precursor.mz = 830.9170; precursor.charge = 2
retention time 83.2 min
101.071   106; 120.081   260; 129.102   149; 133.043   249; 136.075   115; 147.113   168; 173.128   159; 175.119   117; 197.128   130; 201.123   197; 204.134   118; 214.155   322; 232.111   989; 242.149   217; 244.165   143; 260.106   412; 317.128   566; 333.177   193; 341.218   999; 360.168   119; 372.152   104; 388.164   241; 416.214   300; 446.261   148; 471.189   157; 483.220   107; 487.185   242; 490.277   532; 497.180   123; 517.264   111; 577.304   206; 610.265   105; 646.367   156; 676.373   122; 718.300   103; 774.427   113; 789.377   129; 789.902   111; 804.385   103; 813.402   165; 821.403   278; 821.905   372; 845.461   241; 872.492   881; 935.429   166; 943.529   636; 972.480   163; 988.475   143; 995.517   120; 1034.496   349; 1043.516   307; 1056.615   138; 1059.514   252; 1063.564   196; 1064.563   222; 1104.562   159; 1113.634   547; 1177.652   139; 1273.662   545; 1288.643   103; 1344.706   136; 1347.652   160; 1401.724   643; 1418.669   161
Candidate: C[+57.0215]VGAC[+57.0215]GLAPVVMIGEK
Posterior probability: 99%
Modifications: carbamidomethylation on C1 and carbamidomethylation on C5; Chemical formula: C70H121N19O21S3; Error: +2.9 ppm; Bonds covered: 12 of 15; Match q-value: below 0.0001; Precursor neutral mass: 1659.819 Da
Annotated peaks: 129.102 (y1-H2O), 133.043 (a1), 147.113 (y1), 197.128 (internal PV), 232.111 (a2), 260.106 (b2), 317.128 (b3), 333.177 (y3), 360.168 (a4), 388.164 (b4), 446.261 (y4), 577.304 (y5), 676.373 (y6), 718.300 (b7), 821.905 (prec-H2O++), 872.492 (y8), 943.529 (y9), 1056.615 (y10), 1113.634 (y11), 1273.662 (y12), 1344.706 (y13), 1401.724 (y14)
Likely also present: QLM[+15.9949]DIADTGNIMPPK [z=2] - 242.149 (b2), 244.165 (y2), 341.218 (y3), 972.480 (y9), 1043.516 (y10), 1418.669 (y13)

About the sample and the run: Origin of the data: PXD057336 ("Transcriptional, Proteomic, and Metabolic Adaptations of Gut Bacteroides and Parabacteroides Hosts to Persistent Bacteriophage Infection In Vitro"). The digest was prepared with trypsin. For these measurements the instrument was Orbitrap Exploris 480 and fragmentation was done by HCD.